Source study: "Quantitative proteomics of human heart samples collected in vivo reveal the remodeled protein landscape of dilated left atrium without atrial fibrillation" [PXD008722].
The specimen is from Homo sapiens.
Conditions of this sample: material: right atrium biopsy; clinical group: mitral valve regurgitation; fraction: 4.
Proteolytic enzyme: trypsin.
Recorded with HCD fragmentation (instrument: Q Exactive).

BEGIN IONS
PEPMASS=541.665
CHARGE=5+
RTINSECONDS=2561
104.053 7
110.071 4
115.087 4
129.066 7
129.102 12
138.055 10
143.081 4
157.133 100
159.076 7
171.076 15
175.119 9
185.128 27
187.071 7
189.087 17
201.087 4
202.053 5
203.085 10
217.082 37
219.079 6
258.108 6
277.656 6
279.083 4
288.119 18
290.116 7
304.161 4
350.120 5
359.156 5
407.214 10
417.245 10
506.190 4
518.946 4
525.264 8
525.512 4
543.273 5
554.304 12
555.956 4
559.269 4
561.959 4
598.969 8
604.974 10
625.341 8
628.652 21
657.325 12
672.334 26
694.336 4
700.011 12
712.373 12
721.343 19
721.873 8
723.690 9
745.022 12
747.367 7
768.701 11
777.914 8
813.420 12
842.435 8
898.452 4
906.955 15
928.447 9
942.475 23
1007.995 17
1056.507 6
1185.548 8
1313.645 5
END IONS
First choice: AITDAAM[Oxidation]MAEELKKEQDTSAHLER
Match probability: 0.90
Competing matches: AITDAAMM[Oxidation]AEELKKEQDTSAHLER (0.05)
Modifications: oxidation on M7
Formula: C111H186N32O42S2
Theoretical neutral mass: 2703.2844 Da
Intensity explained: 86%
Bonds covered: 20 of 23
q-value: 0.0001
Order not fixed by the main ion series: A1-I2, T3-D4, L12-K13
Peaks accounted for under the best match:
- 104.053: immonium M
- 110.071: immonium H
- 115.087: AA-CO internal
- 143.081: AA internal
- 157.133: a2
- 159.076: SA internal
- 171.076: TS-H2O internal
- 175.119: y1
- 185.128: b2
- 187.071: DA internal
- 189.087: TS internal
- 201.087: AE internal
- 203.085: MA internal
- 217.082: TD internal
- 219.079: AM[Oxidation] internal
- 258.108: EQ internal
- 277.656: y4++
- 279.083: M[Oxidation]M internal
- 288.119: TDA internal
- 290.116: AAM[Oxidation] internal
- 304.161: y2
- 350.120: AM[Oxidation]M internal
- 359.156: TDAA internal
- 407.214: y7++
- 417.245: y3
- 518.946: y13+++
- 525.264: b6-H2O
- 543.273: b6
- 554.304: y4
- 561.959: y14+++
- 604.974: y15+++
- 625.341: y5
- 628.652: y16+++
- 657.325: y11++
- 672.334: y17+++
- 712.373: y6
- 721.343: y18+++
- 745.022: y19+++
- 768.701: y20+++
- 777.914: y13++
- 813.420: y7
- 842.435: y14++
- 906.955: y15++
- 928.447: y8
- 942.475: y16++
- 1007.995: y17++
- 1056.507: y9
- 1185.548: y10
- 1313.645: y11